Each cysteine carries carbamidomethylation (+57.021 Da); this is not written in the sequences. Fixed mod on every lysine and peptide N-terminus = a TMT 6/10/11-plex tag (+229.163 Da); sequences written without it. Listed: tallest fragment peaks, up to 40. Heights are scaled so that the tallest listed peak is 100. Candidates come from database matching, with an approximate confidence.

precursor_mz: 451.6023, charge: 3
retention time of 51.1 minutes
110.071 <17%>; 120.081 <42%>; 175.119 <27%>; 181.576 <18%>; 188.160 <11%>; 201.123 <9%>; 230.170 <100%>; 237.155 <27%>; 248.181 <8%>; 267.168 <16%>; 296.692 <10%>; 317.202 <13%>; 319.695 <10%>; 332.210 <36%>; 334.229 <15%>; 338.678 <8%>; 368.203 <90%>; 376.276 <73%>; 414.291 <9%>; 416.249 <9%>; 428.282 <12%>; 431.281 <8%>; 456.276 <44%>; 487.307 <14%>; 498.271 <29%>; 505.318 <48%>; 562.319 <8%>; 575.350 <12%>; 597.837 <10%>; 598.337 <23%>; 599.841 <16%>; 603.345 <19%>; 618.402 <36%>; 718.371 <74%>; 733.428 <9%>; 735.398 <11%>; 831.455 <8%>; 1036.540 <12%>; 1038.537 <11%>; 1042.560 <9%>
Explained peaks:
376.276	y1 +K
505.318	y2 +E
618.402	y3 +L
733.428	y4 +D
317.202	b1 +S
237.155	b2^2 +R
735.398	b4 +FD
368.203	b4^2
487.307	y2-H2O
456.276	b2-NH3
603.345	b3-NH3
718.371	b4-NH3
831.455	b5-NH3
120.081	imm(F)
230.170	intact tag
Sequences that fit:
- SRFDLEK 0.99
Monoisotopic mass: 1351.7865 Da; Precursor error: -1.1 ppm; Cleavages seen: 6 of 6; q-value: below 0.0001; From protein: Calcium uniporter protein, mitochondrial (Mcu, Q3UMR5); Protein positions: 309-315; Order taken from the database: none

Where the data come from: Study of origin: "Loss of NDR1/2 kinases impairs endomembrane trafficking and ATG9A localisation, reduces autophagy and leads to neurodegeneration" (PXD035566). Biological source: Mus musculus. The sample: strain: C57BL/6J background; material: hippocampus; time: postnatal day 20; extract: total proteome (phospho-enrichment flow-through), high-pH reversed-phase fraction; tmt mix: 5 control and 5 Ndr1/2 double knockout hippocampi; fraction: high-pH fraction 4. Digestion of the proteins employed trypsin. The measurements used Orbitrap Eclipse as the mass spectrometer and HCD for fragmentation.